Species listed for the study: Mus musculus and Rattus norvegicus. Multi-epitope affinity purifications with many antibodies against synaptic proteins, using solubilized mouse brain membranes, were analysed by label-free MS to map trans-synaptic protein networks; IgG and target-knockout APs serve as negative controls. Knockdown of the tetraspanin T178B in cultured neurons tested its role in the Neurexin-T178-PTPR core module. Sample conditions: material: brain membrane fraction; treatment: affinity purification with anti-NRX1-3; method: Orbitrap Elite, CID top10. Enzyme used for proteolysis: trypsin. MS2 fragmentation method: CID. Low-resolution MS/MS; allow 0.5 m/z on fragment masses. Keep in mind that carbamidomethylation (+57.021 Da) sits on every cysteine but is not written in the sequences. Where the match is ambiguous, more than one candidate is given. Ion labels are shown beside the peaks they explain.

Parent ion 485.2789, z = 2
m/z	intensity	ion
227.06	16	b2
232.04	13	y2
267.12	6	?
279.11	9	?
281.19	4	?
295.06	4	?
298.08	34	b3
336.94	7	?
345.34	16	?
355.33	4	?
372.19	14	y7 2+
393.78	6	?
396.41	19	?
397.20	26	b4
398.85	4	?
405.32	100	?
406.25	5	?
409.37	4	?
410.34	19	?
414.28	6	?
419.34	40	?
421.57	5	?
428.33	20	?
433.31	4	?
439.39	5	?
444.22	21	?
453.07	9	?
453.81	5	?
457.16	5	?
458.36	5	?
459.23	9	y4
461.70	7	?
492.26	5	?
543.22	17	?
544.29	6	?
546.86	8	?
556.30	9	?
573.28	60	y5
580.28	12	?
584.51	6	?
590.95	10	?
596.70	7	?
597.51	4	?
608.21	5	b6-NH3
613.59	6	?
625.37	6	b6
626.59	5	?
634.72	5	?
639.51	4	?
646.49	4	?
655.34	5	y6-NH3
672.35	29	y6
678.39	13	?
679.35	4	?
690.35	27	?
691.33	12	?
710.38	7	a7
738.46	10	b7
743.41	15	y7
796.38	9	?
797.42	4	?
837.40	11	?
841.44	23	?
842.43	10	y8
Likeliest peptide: (+27.99)-VVAVNNIGR (85%)
Mods: formylation on the N-terminus
Formula: C41H72N14O13
Calculated mass: 968.5403 Da
Matched intensity: 32%
Bond coverage: 7 of 8
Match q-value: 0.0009
Residues the ladder does not order: G8-R9